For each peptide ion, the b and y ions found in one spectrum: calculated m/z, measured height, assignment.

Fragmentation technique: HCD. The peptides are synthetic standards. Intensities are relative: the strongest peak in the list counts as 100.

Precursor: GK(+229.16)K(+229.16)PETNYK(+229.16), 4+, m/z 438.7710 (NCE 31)
270.17 6 y2++
367.23 6 b6+++
376.28 90 y1
386.78 100 b3++
415.29 13 b2
499.82 27 b5++
539.34 46 y2
550.35 16 b6++
607.37 23 b7++
653.38 18 y3
754.43 6 y4

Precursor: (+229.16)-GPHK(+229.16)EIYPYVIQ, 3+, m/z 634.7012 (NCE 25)
147.08 42 y1
260.16 32 y2
359.23 1 y3
504.31 1 b5++
560.85 12 b6++
619.34 7 y5
642.38 47 b7++
690.91 3 b8++
691.40 3 y9++
772.44 47 b9++
821.97 100 b10++
878.51 40 b11++
1283.75 1 b7

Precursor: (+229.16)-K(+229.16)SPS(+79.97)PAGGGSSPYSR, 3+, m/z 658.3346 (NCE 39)
175.12 59 y1
262.15 9 y2
294.22 23 b1++
337.73 73 b2++
386.26 7 b3++
469.76 3 b4++
518.25 5 y11++
522.27 18 y4
553.80 4 b6++
582.31 6 b7++
587.43 11 b1
609.30 14 y5
639.34 5 b9++
674.46 11 b2
696.33 5 y6
753.35 9 y7
810.37 13 y8
867.40 43 y9
899.94 4 b14++
938.43 14 y10
1035.49 100 y11

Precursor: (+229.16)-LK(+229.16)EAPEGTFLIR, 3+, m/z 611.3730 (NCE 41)
175.12 92 y1
288.20 8 y2
343.25 22 b1
350.76 17 b2++
401.29 60 y3
415.28 100 b3++
450.80 52 b4++
466.76 2 y8++
499.33 4 b5++
502.28 1 y9++
548.36 7 y4
563.85 27 b6++
592.36 42 b7++
642.88 72 b8++
649.40 4 y5
700.51 4 b2
706.42 45 y6
716.42 27 b9++
745.43 21 y11++
772.96 7 b10++
835.47 15 y7
900.59 10 b4
932.52 58 y8
1003.56 30 y9
1132.60 13 y10
1183.71 2 b7
1284.76 4 b8
1431.82 2 b9

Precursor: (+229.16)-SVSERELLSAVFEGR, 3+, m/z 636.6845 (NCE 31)
175.12 17 y1
232.14 100 y2
317.20 5 b1
361.18 4 y3
394.73 23 b5++
416.27 7 b2
459.25 12 b6++
503.30 6 b3
508.25 14 y4
515.79 5 b7++
572.33 11 b8++
607.32 16 y5
615.85 11 b9++
632.35 25 b4
638.85 31 y11++
651.37 38 b10++
678.36 15 y6
700.90 56 b11++
765.39 34 y7
774.44 30 b12++
796.43 5 y14++
838.96 75 b13++
867.47 16 b14++
878.47 17 y8
991.56 7 y9
1120.60 7 y10

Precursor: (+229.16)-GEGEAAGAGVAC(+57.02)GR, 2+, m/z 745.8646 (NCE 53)
175.12 50 y1
232.14 22 y2
287.19 34 b1
392.17 9 y3
416.23 39 b2
463.21 12 y4
473.26 28 b3
562.28 2 y5
602.30 100 b4
619.30 7 y6
673.34 75 b5
690.34 3 y7
744.37 25 b6
747.36 6 y8
801.39 48 b7
818.39 4 y9
872.43 15 b8
889.43 5 y10
929.45 16 b9
1028.52 2 b10
1075.49 3 y12